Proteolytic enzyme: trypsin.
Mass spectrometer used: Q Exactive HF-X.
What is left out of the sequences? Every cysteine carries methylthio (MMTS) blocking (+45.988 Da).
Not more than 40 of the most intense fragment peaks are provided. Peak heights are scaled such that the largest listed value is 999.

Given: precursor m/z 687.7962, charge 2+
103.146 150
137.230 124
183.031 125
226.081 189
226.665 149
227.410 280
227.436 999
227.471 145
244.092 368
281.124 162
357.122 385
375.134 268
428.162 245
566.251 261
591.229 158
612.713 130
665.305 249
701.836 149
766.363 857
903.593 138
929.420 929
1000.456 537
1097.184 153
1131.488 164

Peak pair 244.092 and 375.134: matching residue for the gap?
The residue matching the gap of 131.042 is methionine (M), residue mass 131.040.

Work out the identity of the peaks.
y4+ 566.251 | y5+ 665.305 | y6+ 766.363 | y7+ 929.420 | y8+ 1000.456 | y9+ 1131.488 | b2+ 244.092 | b3+ 375.134 | b2-H2O+ 226.081 | b3-H2O+ 357.122 | b4-H2O+ 428.162 | b5-H2O+ 591.229

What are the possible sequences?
{"ENMAYTVECLR": "near certain"}

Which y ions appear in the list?
y4, y5, y6, y7, y8 and y9.

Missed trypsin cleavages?
No.

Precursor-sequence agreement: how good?
Referenced to the computed m/z of 687.7962, the error is 0.0 ppm.

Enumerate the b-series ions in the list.
b2 and b3.